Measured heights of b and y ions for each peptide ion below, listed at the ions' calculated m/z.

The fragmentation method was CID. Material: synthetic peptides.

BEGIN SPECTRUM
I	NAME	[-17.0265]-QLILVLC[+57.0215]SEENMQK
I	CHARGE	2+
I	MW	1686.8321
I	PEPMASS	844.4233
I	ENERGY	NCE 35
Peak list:
275.1714=5 y2;
338.2074=23 b3;
406.2119=11 y3;
433.1896=3 y7++;
451.2915=60 b4;
513.2050=2 y8++;
520.2548=29 y4;
550.3599=96 b5;
569.7470=6 y9++;
619.2812=7 y10++;
649.2974=20 y5;
663.4440=50 b6;
675.8232=28 y11++;
732.3653=16 y12++;
778.3400=22 y6;
788.9073=14 y13++;
823.4746=38 b7;
865.3720=36 y7;
910.5067=4 b8;
1025.4027=81 y8;
1039.5492=6 b9;
1138.4867=100 y9;
1168.5918=15 b10;
1237.5552=22 y10;
1282.6348=4 b11;
1350.6392=1 y11;
1413.6753=19 b12;
1541.7339=7 b13
END SPECTRUM

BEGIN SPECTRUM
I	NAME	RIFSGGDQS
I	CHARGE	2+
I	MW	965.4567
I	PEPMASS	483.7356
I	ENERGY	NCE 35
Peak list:
234.1084=4 y2;
270.1924=7 b2;
349.1354=1 y3;
367.1850=12 b7++;
406.1569=4 y4;
417.2609=32 b3;
431.2143=100 b8++;
463.1783=7 y5;
504.2929=10 b4;
550.2103=14 y6;
561.3143=5 b5;
618.3358=8 b6;
697.2787=4 y7;
733.3628=21 b7;
861.4213=16 b8
END SPECTRUM

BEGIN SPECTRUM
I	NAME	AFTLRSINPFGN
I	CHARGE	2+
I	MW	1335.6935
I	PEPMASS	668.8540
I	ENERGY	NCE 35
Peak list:
320.1605=2 b3;
337.1506=3 y3;
433.2445=1 b4;
434.2034=65 y4;
500.7823=5 b9++;
548.2463=31 y5;
559.8013=6 y10++;
574.3166=15 b10++;
589.3456=12 b5;
602.8273=36 b11++;
633.3355=2 y11++;
661.3304=1 y6;
676.3777=1 b6;
748.3624=8 y7;
789.4617=38 b7;
903.5047=100 b8;
904.4636=43 y8;
1000.5574=2 b9;
1017.5476=3 y9;
1118.5953=3 y10;
1147.6259=9 b10;
1204.6473=3 b11
END SPECTRUM

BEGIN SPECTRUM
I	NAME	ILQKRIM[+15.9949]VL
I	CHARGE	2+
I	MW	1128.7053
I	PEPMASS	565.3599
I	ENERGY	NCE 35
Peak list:
227.1754=18 b2;
231.1703=4 y2;
242.1681=2 b4++;
355.2340=11 b3;
376.7607=2 b6++;
378.2057=15 y3;
450.2784=17 b7++;
452.2758=57 y7++;
483.3289=2 b4;
491.2898=12 y4;
499.8126=70 b8++;
508.8179=100 y8++;
639.4301=15 b5;
647.3909=28 y5;
752.5141=13 b6;
775.4858=38 y6;
899.5495=6 b7;
903.5444=45 y7;
1016.6285=2 y8
END SPECTRUM

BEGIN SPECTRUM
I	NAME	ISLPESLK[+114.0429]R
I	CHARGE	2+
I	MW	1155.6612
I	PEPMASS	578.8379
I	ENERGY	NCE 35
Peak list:
175.1190=7 y1;
201.1234=2 b2;
314.2074=14 b3;
411.2602=4 b4;
417.2568=3 y2;
422.2378=82 y6++;
478.7798=41 y7++;
491.7820=1 b8++;
522.2958=100 y8++;
530.3409=3 y3;
540.3028=3 b5;
617.3729=5 y4;
627.3348=1 b6;
746.4155=3 y5;
843.4683=57 y6;
956.5524=2 y7;
982.5568=14 b8;
1043.5844=1 y8
END SPECTRUM

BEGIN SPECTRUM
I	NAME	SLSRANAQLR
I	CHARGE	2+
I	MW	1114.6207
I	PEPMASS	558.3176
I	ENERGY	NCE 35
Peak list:
175.1190=18 y1;
201.1234=6 b2;
258.1505=3 b5++;
288.1554=7 b3;
301.1745=2 y5++;
315.1719=7 b6++;
336.6930=2 y6++;
350.6905=4 b7++;
414.7198=9 b8++;
414.7436=5 y7++;
416.2616=11 y3;
444.2565=32 b4;
458.2596=13 y8++;
471.2618=6 b9++;
487.2987=16 y4;
514.8016=12 y9++;
515.2936=13 b5;
601.3416=23 y5;
629.3365=14 b6;
672.3787=100 y6;
700.3737=16 b7;
828.4323=37 b8;
915.5119=2 y8;
941.5163=44 b9
END SPECTRUM

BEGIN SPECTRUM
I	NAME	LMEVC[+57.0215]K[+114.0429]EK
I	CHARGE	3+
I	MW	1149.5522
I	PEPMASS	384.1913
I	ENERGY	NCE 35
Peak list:
147.1128=12 y1;
245.1318=18 b2;
259.6503=6 y3++;
276.1554=15 y2;
339.6656=34 y4++;
374.1744=21 b3;
389.1998=5 y5++;
438.2093=16 b6++;
453.7211=53 y6++;
473.2428=43 b4;
502.7306=25 b7++;
518.2933=100 y3;
519.2413=72 y7++;
633.2735=2 b5;
678.3239=6 y4;
777.3923=2 y5
END SPECTRUM

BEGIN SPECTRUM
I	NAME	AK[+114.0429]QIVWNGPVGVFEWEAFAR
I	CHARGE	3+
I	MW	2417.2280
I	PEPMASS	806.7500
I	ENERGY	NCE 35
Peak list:
246.1561=7 y2;
314.1823=5 b2;
390.1954=3 y6++;
393.2245=34 y3;
442.2408=6 b3;
454.7167=3 y7++;
464.2616=41 y4;
477.7614=2 b7++;
506.2722=3 b8++;
528.2509=13 y8++;
554.7985=10 b9++;
555.3250=22 b4;
577.7851=6 y9++;
593.3042=41 y5;
604.3328=16 b10++;
606.2958=7 y10++;
632.8435=12 b11++;
654.3933=80 b5;
655.8300=26 y11++;
682.3777=48 b12++;
704.3564=41 y12++;
732.8671=24 y13++;
755.9119=12 b13++;
779.3835=78 y6;
789.8886=28 y14++;
820.4332=8 b14++;
840.4727=31 b6;
882.9283=48 y15++;
908.4261=56 y7;
913.4728=19 b15++;
932.4625=14 y16++;
954.5156=16 b7;
977.9941=25 b16++;
989.0045=9 y17++;
1011.5370=14 b8;
1013.5127=14 b17++;
1053.0338=10 y18++;
1055.4945=100 y8;
1087.0469=8 b18++;
1122.5654=16 b19++;
1154.5629=13 y9;
1207.6582=12 b10;
1211.5844=36 y10;
1264.6797=4 b11;
1310.6528=1 y11;
1363.7480=9 b12;
1407.7056=3 y12;
1464.7271=3 y13;
1510.8165=1 b13
END SPECTRUM

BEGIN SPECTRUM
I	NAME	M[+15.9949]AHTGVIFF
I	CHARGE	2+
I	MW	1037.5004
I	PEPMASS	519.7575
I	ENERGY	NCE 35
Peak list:
166.0863=20 y1;
313.1547=74 y2;
356.1387=1 b3;
363.6838=3 b7++;
426.2387=11 y3;
437.2180=84 b8++;
613.2762=20 b6;
683.3763=1 y6;
726.3604=100 b7;
873.4287=64 b8
END SPECTRUM